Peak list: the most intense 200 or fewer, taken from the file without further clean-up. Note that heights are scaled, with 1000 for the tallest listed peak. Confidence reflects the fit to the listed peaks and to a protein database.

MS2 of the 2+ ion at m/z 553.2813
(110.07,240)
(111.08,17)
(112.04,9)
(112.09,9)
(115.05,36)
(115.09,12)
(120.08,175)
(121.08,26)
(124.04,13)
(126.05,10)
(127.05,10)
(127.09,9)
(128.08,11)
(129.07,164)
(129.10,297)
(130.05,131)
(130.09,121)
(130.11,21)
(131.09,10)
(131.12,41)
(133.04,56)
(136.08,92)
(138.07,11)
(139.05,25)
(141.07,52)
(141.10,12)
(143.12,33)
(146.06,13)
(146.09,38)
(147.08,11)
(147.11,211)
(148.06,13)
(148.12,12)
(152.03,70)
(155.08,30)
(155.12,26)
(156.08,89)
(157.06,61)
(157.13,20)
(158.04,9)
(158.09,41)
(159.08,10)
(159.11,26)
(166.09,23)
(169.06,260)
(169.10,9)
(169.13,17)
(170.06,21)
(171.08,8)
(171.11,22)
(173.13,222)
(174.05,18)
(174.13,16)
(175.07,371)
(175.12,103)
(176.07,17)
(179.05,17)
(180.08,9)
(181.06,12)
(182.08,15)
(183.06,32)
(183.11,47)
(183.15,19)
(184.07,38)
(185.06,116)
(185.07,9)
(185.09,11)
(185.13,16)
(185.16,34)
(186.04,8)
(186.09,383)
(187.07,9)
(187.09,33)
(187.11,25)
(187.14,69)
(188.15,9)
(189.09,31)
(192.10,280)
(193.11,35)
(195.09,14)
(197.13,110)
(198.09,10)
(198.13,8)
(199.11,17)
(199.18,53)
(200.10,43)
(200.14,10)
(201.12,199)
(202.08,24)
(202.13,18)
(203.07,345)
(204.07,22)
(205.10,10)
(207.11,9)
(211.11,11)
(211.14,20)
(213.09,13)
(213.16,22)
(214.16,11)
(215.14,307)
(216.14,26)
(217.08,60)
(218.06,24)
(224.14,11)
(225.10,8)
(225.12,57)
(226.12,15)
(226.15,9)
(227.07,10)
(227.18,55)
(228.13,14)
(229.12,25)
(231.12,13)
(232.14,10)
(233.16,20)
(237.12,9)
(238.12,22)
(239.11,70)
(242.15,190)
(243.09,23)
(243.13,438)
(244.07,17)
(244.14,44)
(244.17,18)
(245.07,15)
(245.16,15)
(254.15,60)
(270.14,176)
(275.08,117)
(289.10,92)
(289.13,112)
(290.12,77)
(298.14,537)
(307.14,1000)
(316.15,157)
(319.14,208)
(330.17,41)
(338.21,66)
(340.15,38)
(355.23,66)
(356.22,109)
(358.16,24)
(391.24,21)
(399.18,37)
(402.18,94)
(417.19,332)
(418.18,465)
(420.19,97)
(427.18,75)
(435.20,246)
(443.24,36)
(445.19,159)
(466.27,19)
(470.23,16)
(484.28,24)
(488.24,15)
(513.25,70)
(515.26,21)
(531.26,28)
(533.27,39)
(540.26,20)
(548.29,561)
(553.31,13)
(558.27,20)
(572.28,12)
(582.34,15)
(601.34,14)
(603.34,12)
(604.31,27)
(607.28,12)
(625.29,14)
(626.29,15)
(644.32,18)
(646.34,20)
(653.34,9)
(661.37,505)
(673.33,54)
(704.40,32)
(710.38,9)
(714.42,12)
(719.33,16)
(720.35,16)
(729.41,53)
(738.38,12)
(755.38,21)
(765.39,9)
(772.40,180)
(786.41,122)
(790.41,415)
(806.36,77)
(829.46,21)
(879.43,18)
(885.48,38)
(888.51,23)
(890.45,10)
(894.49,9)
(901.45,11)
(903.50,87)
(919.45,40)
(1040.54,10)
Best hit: DSLEILQC(cam)K
Probability correct: 99%
Mods: carbamidomethylation on C8
Formula: C46H80N12O17S
Calculated mass: 1104.5485 Da
Matched intensity: 61%
Order not shown by the fragments: D1-S2
Annotation:
y(1)-H2O 129.10
y(1)-NH3 130.09
y(1)-H2O isotope 130.11
y(1)-NH3 isotope 131.09
imm C(cam) 133.04
y(1) 147.11
y(1) isotope 148.12
internal-SL-CO 173.13
internal-SL-CO isotope 174.13
a(2) 175.07
a(2) isotope 176.07
internal-SL-H2O 183.11
b(2)-H2O 185.06
internal-IL-CO 199.18
internal-SL 201.12
internal-SL isotope 202.13
b(2) 203.07
b(2) isotope 204.07
internal-LQ-CO 214.16
internal-LE-CO 215.14
internal-LE-CO isotope 216.14
internal-LE-H2O 225.12
internal-IL 227.18
internal-LQ 242.15
internal-LE 243.13
internal-LE isotope 244.14
internal-QC(cam) 289.10
y(2)-H2O 289.13
y(2)-NH3 290.12
b(3)-H2O 298.14
y(2) 307.14
b(3) 316.15
internal-SLE 330.17
internal-LEI-H2O 338.21
internal-ILQ 355.23
internal-LEI 356.22
internal-LQC(cam) 402.18
y(3)-H2O 417.19
y(3)-NH3 418.18
b(4)-H2O 427.18
y(3) 435.20
b(4) 445.19
internal-EILQ 484.28
internal-ILQC(cam) 515.26
y(4)-NH3 531.26
b(5)-H2O 540.26
y(4) 548.29
b(5) 558.27
y(5) 661.37
y(6)-H2O 772.40
y(6) 790.41
y(7)-H2O 885.48
y(7) 903.50

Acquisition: The study's record names Spodoptera frugiperda and Trichoplusia ni. Peptides were generated by digestion with trypsin. The software merged each recognised isotope cluster into one peak at charge 1.